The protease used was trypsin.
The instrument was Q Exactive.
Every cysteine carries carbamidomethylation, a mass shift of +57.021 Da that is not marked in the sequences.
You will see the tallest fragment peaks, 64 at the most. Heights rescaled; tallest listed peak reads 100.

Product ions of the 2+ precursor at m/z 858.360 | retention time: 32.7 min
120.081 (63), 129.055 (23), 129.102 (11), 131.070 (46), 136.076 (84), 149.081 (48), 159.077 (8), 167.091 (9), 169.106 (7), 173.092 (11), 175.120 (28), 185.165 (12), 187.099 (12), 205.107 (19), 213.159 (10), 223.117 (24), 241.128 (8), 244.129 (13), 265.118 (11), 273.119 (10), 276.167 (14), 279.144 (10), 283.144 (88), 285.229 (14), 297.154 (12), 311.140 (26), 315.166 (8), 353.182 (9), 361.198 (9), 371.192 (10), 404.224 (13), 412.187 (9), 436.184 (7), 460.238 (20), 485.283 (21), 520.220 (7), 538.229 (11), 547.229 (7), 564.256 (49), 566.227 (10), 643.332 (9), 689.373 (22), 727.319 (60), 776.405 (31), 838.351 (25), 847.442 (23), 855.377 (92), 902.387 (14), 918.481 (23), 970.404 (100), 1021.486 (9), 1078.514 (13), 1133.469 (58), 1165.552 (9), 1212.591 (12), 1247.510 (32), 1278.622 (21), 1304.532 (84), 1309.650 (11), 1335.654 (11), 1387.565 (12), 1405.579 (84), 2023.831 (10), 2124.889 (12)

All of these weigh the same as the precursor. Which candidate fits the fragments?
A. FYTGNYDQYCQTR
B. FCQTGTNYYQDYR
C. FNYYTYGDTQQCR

A

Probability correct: 0.99
Ion assignments: 175.120 y1, 276.167 y2, 404.224 y3, 564.256 y4, 727.319 y5, 855.377 y6, 970.404 y7, 1133.469 y8, 1247.510 y9, 1304.532 y10, 1405.579 y11, 311.140 b2, 412.187 b3, 547.229 y4-NH3, 838.351 y6-NH3, 1387.565 y11-H2O, 566.227 b5-NH3, 283.144 a2, 159.077 int(TG), 265.118 int(YT), 273.119 int(TGN), 436.184 int(YTGN), 120.081 immonium F, 136.076 immonium Y